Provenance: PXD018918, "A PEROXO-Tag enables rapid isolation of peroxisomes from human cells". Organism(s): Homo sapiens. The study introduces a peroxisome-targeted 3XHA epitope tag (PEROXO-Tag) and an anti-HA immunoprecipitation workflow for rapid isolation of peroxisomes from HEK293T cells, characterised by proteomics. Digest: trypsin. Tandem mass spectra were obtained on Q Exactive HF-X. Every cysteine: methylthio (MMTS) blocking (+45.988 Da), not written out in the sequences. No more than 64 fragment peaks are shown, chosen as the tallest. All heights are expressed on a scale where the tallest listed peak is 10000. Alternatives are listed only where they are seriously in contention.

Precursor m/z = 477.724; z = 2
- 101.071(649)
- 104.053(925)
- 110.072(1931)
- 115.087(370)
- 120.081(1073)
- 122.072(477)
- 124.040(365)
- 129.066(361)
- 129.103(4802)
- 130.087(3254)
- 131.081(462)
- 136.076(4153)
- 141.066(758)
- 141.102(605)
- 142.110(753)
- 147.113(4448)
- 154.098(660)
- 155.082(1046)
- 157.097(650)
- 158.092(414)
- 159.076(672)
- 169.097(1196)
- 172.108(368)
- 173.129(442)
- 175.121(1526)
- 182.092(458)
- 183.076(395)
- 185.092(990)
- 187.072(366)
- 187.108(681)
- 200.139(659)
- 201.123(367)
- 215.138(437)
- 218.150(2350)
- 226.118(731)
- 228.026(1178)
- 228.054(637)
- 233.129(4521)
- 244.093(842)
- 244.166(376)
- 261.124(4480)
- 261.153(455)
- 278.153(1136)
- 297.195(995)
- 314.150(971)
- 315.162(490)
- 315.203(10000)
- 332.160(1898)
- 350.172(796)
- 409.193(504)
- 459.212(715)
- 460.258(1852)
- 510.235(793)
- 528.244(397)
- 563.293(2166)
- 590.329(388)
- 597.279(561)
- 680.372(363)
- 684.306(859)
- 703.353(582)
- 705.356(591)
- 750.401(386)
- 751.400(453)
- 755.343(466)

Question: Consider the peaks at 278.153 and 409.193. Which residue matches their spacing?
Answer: Between the peaks lies a gap of 131.040, matching methionine (M), for which the residue mass is 131.040.

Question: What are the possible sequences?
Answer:
1. QAASSTMMK	99%

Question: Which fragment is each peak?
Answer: [(147.113, "y1"), (278.153, "y2"), (409.193, "y3"), (597.279, "y5"), (684.306, "y6"), (755.343, "y7"), (129.103, "y1-H2O"), (130.087, "y1-NH3"), (261.124, "y2-NH3"), (182.092, "b2-H2O"), (183.076, "b2-NH3"), (528.244, "b6-H2O"), (101.071, "a1"), (172.108, "a2"), (104.053, "immonium M")]

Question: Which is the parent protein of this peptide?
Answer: Exocyst complex component 2 (EXOC2, Q96KP1), residues 915 to 923.